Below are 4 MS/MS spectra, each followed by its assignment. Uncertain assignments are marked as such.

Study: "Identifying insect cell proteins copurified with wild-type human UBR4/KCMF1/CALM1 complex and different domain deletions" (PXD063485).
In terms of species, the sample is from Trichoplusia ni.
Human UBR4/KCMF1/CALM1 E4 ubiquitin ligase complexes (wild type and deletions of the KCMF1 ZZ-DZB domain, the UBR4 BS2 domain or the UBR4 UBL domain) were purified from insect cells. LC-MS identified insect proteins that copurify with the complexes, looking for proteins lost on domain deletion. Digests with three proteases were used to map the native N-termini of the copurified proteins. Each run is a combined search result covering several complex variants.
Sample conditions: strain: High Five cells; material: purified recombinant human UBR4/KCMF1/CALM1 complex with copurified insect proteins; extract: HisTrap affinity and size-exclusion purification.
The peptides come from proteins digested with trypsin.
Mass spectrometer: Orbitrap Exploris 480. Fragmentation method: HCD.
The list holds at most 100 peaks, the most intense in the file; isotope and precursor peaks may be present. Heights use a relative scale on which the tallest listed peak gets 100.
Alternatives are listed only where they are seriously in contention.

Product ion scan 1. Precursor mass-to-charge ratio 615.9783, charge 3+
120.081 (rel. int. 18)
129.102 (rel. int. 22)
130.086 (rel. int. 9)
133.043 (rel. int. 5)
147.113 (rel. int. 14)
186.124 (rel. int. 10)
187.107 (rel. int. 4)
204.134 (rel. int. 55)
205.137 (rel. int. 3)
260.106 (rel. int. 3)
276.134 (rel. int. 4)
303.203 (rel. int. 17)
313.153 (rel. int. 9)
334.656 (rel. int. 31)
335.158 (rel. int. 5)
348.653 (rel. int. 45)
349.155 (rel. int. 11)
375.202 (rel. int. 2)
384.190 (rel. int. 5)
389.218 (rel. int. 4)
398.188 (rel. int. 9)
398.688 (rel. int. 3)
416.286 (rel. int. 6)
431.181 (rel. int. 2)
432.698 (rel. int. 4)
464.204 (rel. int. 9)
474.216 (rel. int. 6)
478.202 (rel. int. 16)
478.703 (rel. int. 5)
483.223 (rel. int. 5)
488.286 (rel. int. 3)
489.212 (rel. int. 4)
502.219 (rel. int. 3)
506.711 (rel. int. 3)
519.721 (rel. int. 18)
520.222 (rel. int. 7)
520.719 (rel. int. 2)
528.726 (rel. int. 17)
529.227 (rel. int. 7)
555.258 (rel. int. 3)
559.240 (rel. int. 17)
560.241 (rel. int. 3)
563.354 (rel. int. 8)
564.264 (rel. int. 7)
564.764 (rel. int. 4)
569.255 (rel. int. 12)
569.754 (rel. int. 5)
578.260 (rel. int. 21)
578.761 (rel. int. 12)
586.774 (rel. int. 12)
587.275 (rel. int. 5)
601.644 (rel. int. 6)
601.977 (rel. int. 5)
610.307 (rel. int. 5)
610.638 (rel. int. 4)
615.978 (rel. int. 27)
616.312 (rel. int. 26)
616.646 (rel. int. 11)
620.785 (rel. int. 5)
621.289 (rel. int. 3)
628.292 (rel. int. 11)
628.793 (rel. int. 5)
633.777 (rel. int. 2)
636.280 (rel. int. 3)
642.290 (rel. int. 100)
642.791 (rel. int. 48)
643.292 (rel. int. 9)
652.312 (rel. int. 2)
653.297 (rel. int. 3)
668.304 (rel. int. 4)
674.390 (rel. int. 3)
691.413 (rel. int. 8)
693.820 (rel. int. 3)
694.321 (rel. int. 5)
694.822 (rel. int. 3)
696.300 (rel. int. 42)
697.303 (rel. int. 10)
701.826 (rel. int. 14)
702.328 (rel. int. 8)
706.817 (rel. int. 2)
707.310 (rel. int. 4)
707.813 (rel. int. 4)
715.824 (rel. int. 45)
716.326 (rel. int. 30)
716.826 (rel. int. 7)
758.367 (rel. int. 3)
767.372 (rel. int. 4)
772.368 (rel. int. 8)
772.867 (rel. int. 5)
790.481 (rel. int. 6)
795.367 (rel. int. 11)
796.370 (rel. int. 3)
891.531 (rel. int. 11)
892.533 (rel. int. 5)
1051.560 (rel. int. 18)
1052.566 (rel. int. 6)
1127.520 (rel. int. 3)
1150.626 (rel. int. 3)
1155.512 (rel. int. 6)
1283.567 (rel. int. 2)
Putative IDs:
1) [Carbamyl]-AC[Carbamidomethyl]RAGHVC[Carbamidomethyl]TVQFLVGK (prob. 85%)
Explained intensity: 83%
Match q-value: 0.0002
Species: Trichoplusia ni
Measured neutral mass: 1844.913 Da
Explained peaks:
immonium F 120.08
y1-H2O 129.10
y1-NH3 130.09
immonium C(cam) 133.04
y1 147.11
y2-H2O 186.12
y2-NH3 187.11
y2 204.13
y2 13C 205.14
VC[Carbamidomethyl] internal 260.11
QF internal 276.13
y3 303.20
b6^2+ 348.65
b6^2+ 13C 349.16
VQF internal 375.20
QFL internal 389.22
b7^2+ 398.19
b7^2+ 13C 398.69
y4 416.29
b3 431.18
b8^2+ 478.20
b8^2+ 13C 478.70
VQFL internal 488.29
C[Carbamidomethyl]TVQ internal 489.21
b4 502.22
b9-H2O^2+ 519.72
b9-H2O^2+ 13C 520.22
b9-H2O^2+ 13C2 520.72
b9^2+ 528.73
b9^2+ 13C 529.23
b5 559.24
b5 13C 560.24
y5 563.35
b10-H2O^2+ 569.26
b10-H2O^2+ 13C 569.75
b10^2+ 578.26
b10^2+ 13C 578.76
precursor-NH3^3+ 610.31
precursor-NH3^3+ 13C 610.64
precursor^3+ 615.98
precursor^3+ 13C 616.31
precursor^3+ 13C2 616.65
b11-NH3^2+ 633.78
b11^2+ 642.29
b11^2+ 13C 642.79
b11^2+ 13C2 643.29
a6 668.30
y6-NH3 674.39
y6 691.41
b6 696.30
b6 13C 697.30
b12-H2O^2+ 706.82
b12-NH3^2+ 707.31
b12-NH3^2+ 13C 707.81
b12^2+ 715.82
b12^2+ 13C 716.33
b12^2+ 13C2 716.83
a7 767.37
b13^2+ 772.37
b13^2+ 13C 772.87
y7 790.48
b7 795.37
b7 13C 796.37
y8 891.53
y8 13C 892.53
y9 1051.56
y9 13C 1052.57
a10 1127.52
y10 1150.63
b10 1155.51
b11 1283.57

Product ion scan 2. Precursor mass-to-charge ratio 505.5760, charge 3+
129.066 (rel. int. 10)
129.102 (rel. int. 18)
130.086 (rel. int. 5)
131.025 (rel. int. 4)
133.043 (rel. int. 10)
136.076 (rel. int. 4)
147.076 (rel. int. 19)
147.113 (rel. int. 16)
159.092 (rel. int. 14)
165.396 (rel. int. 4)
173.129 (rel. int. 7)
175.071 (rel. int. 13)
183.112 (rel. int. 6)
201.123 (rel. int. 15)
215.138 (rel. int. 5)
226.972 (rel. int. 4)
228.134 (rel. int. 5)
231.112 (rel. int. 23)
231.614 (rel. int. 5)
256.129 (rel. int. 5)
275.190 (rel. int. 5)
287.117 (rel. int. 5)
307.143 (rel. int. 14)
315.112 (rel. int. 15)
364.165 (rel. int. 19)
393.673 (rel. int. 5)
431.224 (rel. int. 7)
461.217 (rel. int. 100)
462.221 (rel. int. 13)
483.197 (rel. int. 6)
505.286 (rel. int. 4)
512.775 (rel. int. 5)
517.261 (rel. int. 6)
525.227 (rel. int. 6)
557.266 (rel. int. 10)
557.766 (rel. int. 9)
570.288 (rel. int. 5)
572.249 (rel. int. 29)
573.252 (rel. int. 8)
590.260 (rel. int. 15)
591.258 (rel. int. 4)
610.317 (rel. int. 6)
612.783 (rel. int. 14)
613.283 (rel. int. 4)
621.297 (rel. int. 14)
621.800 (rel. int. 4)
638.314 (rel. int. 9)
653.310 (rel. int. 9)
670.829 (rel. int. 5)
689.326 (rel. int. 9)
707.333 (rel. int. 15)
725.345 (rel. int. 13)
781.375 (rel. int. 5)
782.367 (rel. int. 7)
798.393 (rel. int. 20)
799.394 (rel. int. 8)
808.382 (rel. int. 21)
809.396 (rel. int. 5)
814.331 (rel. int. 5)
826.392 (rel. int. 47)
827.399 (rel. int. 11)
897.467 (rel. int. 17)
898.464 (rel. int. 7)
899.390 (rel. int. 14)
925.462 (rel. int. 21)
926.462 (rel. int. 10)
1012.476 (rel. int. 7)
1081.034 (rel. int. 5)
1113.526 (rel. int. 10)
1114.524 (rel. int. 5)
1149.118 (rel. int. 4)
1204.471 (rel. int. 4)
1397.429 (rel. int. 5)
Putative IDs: unassigned
Measured neutral mass: 1513.706 Da

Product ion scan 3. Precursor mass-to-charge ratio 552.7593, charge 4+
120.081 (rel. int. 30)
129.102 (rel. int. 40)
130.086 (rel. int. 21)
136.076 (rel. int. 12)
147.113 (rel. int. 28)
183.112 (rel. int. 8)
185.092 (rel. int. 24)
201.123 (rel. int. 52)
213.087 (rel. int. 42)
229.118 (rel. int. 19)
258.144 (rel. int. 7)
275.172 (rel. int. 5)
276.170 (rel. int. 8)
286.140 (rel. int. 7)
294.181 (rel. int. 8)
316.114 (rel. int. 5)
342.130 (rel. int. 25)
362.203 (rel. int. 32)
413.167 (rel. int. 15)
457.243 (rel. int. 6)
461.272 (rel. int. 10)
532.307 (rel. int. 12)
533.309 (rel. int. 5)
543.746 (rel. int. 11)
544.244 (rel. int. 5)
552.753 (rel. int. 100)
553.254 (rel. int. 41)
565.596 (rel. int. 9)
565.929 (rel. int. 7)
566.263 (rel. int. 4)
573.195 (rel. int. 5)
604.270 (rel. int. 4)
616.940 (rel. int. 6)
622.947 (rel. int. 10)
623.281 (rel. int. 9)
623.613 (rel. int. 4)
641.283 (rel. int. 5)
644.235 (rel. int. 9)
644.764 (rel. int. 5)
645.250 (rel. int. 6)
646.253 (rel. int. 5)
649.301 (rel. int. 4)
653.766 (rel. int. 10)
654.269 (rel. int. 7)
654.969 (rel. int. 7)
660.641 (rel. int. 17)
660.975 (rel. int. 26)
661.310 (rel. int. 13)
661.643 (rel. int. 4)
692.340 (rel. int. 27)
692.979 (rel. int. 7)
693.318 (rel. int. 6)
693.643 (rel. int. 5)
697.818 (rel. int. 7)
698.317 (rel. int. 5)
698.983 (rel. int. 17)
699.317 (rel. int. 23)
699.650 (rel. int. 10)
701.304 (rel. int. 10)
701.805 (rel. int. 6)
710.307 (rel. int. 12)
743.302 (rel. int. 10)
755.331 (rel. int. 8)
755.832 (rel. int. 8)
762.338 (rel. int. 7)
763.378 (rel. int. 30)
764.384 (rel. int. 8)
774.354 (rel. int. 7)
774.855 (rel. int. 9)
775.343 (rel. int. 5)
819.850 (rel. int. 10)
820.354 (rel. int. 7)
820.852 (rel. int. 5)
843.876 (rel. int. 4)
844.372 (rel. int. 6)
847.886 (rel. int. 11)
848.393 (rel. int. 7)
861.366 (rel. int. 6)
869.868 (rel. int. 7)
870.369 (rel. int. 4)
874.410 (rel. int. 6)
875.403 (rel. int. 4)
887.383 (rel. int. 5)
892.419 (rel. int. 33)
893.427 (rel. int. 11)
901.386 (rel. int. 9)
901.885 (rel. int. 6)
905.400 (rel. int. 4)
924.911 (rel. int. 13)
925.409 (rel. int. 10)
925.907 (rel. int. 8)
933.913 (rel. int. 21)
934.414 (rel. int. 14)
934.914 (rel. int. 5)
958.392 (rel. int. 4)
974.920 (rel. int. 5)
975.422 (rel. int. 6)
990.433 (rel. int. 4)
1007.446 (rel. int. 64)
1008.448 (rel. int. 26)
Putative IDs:
1) IDLGDFKLPENLNDEYFK with a calcium ion in place of two protons (+37.947 Da); the site is not settled (prob. 90%)
Species: Trichoplusia ni
Measured neutral mass: 2207.008 Da
Explained peaks:
immonium F 120.08
y1-H2O 129.10
y1-NH3 130.09
immonium Y 136.08
y1 147.11
a2 201.12
b2 229.12
y2-H2O 276.17
DLG internal 286.14
y2 294.18
y3 457.24
y13^3+ 565.60
y13^3+ 13C 565.93
y13^3+ 13C2 566.26
y15^3+ 622.95
y15^3+ 13C 623.28
y15^3+ 13C2 623.61
y10-H2O^2+ 644.76
y10-NH3^2+ 645.25
y10^2+ 653.77
y10^2+ 13C 654.27
y16^3+ 660.64
y16^3+ 13C 660.98
y16^3+ 13C2 661.31
y16^3+ 13C3 661.64
y17^3+ 698.98
y17^3+ 13C 699.32
y17^3+ 13C2 699.65
y11^2+ 710.31
y12^2+ 774.35
y12^2+ 13C 774.86
y13^2+ 847.89
y13^2+ 13C 848.39
y14^2+ 905.40
y15-H2O^2+ 924.91
y15-H2O^2+ 13C 925.41
y15-H2O^2+ 13C2 925.91
y15^2+ 933.91
y15^2+ 13C 934.41
y15^2+ 13C2 934.91

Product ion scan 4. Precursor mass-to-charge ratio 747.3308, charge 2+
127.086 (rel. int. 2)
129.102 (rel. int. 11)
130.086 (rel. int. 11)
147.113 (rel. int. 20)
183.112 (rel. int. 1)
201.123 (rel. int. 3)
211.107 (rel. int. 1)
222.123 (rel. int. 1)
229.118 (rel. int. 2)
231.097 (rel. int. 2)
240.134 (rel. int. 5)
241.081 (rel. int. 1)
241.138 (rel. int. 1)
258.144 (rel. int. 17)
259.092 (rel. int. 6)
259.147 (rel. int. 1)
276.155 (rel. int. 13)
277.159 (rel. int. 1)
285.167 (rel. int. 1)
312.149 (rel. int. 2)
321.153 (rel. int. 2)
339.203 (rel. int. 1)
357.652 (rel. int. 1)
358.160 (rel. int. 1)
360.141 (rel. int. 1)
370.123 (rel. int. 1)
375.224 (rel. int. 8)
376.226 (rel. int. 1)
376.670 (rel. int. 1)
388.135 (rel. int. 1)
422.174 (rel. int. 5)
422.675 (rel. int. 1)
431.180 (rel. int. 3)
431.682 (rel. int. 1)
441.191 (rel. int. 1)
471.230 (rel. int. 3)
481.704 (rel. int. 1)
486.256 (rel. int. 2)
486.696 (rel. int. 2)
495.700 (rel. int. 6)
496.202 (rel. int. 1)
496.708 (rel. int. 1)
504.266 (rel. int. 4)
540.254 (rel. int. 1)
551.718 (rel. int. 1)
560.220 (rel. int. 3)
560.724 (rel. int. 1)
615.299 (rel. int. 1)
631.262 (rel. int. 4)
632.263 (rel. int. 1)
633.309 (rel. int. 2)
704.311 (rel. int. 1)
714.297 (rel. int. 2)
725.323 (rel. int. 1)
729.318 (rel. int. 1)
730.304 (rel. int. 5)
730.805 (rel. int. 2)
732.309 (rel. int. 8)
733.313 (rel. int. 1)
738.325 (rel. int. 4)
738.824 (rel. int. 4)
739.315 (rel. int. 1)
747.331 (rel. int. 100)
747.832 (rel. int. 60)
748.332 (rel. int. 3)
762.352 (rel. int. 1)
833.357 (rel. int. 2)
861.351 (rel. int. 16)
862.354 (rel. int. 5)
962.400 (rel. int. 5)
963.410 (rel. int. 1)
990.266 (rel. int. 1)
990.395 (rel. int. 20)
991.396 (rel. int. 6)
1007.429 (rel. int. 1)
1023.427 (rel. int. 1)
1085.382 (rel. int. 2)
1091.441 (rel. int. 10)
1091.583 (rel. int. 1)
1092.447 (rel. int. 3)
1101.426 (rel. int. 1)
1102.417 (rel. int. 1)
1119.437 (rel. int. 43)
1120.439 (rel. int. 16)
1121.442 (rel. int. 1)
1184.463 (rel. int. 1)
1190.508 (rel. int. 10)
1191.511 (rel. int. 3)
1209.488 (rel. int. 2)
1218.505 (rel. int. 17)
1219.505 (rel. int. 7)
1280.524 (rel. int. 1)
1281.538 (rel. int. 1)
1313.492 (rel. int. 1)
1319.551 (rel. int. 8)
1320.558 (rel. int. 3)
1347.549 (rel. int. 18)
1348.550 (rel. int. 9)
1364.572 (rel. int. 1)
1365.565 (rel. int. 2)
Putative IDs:
1) [Carbamidomethyl]-RAGEC[Carbamidomethyl]TEEEVEK (prob. 75%)
Measured neutral mass: 1492.647 Da
Explained peaks:
y1-H2O 129.10
y1-NH3 130.09
y1 147.11
EV-CO internal 201.12
EV-H2O internal 211.11
EV internal 229.12
TE internal 231.10
EE-H2O internal 241.08
y2-H2O 258.14
EE internal 259.09
y2-H2O 13C 259.15
y2 276.16
y2 13C 277.16
b2 285.17
b6-H2O^2+ 357.65
EEV internal 358.16
TEE internal 360.14
EEE-H2O internal 370.12
y3 375.22
y3 13C 376.23
EEE internal 388.14
b7-H2O^2+ 422.17
b7-H2O^2+ 13C 422.68
b7^2+ 431.18
b7^2+ 13C 431.68
b4 471.23
y4-H2O 486.26
b8-H2O^2+ 486.70
b8^2+ 495.70
b8^2+ 13C 496.20
b8^2+ 13C2 496.71
y4 504.27
b9^2+ 560.22
b9^2+ 13C 560.72
y5-H2O 615.30
b5 631.26
b5 13C 632.26
y5 633.31
a6 704.31
b6-H2O 714.30
b6 732.31
b6 13C 733.31
precursor-H2O^2+ 738.33
precursor-H2O^2+ 13C 738.82
precursor^2+ 747.33
precursor^2+ 13C 747.83
precursor^2+ 13C2 748.33
y6 762.35
a7 833.36
b7 861.35
b7 13C 862.35
a8 962.40
a8 13C 963.41
b8 990.40
b8 13C 991.40
y8 1023.43
a9 1091.44
a9 13C 1092.45
b9-H2O 1101.43
b9-NH3 1102.42
b9 1119.44
b9 13C 1120.44
b9 13C2 1121.44
a10 1190.51
a10 13C 1191.51
y10 1209.49
b10 1218.51
b10 13C 1219.51
y11 1280.52
y11 13C 1281.54
a11 1319.55
a11 13C 1320.56
b11 1347.55
b11 13C 1348.55